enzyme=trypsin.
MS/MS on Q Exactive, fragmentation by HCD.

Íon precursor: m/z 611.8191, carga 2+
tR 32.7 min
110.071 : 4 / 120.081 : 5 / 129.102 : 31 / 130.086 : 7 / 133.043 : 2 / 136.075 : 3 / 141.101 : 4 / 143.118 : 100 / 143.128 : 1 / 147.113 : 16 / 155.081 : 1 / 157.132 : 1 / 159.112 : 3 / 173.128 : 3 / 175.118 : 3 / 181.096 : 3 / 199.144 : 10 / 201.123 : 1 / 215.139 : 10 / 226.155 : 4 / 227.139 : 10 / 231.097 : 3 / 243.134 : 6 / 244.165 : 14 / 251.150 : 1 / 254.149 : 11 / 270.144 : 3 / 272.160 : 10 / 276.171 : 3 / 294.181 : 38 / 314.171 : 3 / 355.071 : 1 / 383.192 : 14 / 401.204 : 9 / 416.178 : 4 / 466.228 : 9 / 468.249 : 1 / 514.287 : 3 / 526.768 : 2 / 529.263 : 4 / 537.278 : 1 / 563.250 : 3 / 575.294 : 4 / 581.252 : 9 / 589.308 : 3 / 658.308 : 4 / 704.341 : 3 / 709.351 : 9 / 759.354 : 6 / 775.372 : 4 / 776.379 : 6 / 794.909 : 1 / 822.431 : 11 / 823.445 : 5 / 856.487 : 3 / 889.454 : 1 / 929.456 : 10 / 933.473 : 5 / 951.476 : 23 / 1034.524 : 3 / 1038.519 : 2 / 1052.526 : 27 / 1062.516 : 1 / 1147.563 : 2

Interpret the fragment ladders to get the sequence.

The precursor ion at m/z 611.8191 carries charge 2+, so its neutral mass is 1221.624 Da.

The y ladder begins at 19.018 (water plus a proton) and is read from the C-terminus:
y1 147.113: +128.095 = K
y2 294.181: +147.068 = F
y4 466.228: +172.047 = a gap (could be D + G, in either order)
y5 581.252: +115.024 = D
y6 709.351: +128.099 = K
y7 822.431: +113.080 = L/I
y8 951.476: +129.045 = E
y9 1052.526: +101.050 = T
Intact peptide (MH+) less the final y ion: 170.10 = L/I with the terminal +57.02

b series, N-terminal end first, starting from the mass of a proton (1.007):
b(n) 272.160: +271.153 = a stretch of undetermined residues
b(n) 401.204: +129.044 = E
b(n) 514.287: +113.083 = L/I
b(n) 929.456: +415.169 = a stretch of undetermined residues
Step from the final b ion to the whole peptide (MH+ - H2O): 275.16 = a gap (could be F + K, in either order)

Together the steps give (+57.02)-LTELKD[gap 172.047]FK, with each open stretch written as its mass. L = Leu or Ile.

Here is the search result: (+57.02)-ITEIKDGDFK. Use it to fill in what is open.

GD weighs 172.048, for the gap of 172.047.
Peptide mass: 1221.624 Da (calculated).

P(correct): 0.85
Ion assignments:
120.081 imm. F
129.102 y1-18
130.086 y1-17
143.118 a1
147.113 y1
215.139 int(EI-28)
231.097 int(TE)
243.134 int(EI)
244.165 a2
254.149 b2-18
272.160 b2
276.171 y2-18
294.181 y2
383.192 b3-18
401.204 b3
416.178 int(KDGD)
466.228 y4
514.287 b4
526.768 y9(2+)
563.250 y5-18
581.252 y5
709.351 y6
822.431 y7
929.456 b8
933.473 y8-18
951.476 y8
1052.526 y9